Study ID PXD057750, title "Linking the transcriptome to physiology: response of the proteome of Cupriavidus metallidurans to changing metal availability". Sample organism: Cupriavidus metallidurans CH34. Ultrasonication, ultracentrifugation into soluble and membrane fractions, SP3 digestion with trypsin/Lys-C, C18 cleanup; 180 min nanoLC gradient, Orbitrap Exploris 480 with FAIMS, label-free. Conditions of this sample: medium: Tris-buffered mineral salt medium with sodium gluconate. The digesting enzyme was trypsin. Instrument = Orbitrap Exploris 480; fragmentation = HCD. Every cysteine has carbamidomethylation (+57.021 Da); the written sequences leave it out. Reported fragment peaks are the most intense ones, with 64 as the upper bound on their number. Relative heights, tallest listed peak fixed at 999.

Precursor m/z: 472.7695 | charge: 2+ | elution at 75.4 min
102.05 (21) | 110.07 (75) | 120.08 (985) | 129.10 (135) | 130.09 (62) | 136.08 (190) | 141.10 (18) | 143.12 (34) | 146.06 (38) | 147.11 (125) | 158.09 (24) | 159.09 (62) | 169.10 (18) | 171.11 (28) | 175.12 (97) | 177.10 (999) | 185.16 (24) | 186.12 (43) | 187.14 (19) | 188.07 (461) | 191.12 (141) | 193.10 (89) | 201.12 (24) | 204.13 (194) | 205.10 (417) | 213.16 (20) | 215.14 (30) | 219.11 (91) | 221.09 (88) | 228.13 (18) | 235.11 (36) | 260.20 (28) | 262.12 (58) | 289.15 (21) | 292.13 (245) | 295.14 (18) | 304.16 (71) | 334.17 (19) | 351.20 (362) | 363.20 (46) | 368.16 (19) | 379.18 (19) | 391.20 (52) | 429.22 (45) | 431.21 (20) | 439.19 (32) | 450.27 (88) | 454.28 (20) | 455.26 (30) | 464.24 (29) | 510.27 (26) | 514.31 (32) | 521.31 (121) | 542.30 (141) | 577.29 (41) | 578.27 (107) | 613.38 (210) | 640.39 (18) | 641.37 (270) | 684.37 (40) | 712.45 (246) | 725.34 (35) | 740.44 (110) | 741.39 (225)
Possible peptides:
#1 RGQSLVVW, probability 60%
Measured neutral mass: 943.524 Da
Peak annotations:
159.09  immonium W
205.10  y1
304.16  y2
429.22  b4
514.31  a5
542.30  b5
613.38  a6
641.37  b6
712.45  a7
740.44  b7